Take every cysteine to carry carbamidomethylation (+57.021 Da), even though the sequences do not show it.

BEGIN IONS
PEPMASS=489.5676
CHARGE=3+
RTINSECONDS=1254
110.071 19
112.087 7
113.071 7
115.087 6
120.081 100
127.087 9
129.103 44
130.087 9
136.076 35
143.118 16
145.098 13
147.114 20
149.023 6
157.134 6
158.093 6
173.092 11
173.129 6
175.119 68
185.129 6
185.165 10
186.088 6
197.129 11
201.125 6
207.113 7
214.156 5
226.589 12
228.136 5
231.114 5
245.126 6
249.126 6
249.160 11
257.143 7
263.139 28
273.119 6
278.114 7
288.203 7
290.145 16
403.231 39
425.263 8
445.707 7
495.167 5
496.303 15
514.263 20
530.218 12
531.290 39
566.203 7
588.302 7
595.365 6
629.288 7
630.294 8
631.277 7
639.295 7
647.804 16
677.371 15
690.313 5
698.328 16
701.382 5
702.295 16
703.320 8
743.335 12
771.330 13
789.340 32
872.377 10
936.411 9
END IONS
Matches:
* ATEREDSFQIDR (confidence 99%)
PTMs: none
Calculated mass: 1465.6797 Da
Bonds covered: 8 of 11
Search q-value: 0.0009
Neutral mass: 1465.681 Da
Termini: one end was not made by the enzyme
Explained peaks:
- 175.119: y1
- 290.145: y2
- 403.231: y3
- 531.290: y4
- 647.804: y10^2
- 698.328: y11^2
- 173.092: b2
- 702.295: b6
- 789.340: b7
- 936.411: b8
- 158.093: y1-NH3
- 273.119: y2-NH3
- 514.263: y4-NH3
- 257.143: y4-H2O^2
- 639.295: y10-NH3^2
- 771.330: b7-H2O
- 145.098: a2
- 530.218: int(ERED)
- 112.087: imm(R-NH3)
- 120.081: imm(F)

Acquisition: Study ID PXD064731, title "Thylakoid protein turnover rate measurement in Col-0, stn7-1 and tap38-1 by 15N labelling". Sample from Arabidopsis thaliana. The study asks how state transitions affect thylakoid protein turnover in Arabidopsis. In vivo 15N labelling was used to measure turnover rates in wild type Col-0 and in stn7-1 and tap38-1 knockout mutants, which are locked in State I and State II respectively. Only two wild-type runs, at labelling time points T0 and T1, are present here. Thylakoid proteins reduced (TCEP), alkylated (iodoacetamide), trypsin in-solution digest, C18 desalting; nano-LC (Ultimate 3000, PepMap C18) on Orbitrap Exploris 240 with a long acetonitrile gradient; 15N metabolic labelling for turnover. The sample: strain: Col-0; genotype: wild type; treatment: 15N metabolic labelling. The protease used was trypsin. Peptides were fragmented with HCD and the spectra were recorded on Orbitrap Exploris 240.